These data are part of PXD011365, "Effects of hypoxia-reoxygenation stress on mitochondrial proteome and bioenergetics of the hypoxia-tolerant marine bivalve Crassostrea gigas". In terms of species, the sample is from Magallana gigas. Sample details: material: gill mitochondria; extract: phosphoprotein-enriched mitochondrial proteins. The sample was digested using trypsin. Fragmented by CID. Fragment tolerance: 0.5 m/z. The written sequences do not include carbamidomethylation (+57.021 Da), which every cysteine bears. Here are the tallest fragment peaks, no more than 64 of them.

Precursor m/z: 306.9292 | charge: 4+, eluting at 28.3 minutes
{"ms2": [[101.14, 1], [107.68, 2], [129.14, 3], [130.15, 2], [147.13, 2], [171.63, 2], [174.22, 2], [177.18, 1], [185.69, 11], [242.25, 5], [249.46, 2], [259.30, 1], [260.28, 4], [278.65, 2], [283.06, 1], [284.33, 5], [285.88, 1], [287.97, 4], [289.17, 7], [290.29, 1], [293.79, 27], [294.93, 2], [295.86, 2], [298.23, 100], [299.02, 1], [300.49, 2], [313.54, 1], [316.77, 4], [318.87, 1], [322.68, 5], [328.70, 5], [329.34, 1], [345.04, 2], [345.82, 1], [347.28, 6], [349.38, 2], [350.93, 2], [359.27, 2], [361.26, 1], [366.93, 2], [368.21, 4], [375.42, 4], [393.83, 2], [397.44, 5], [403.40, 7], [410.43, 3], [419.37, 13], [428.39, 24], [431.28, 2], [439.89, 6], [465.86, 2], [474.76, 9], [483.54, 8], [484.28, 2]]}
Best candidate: KIQEHLESLK (98%)
Molecular formula: C54H93N15O17
Intensity explained: 29%
Source protein: LRAT domain-containing protein (A0A8W8NW02)
Location: 29-38
Order not fixed by the main ion series: K1-Q3, E4-E7
Assignments: 147.13 y_1, 185.69 b_3++, 260.28 y_2, 293.79 b_7+++, 347.28 y_3, 419.37 y_7-H2O++, 428.39 y_7++, 483.54 b_8++ or y_8-H2O++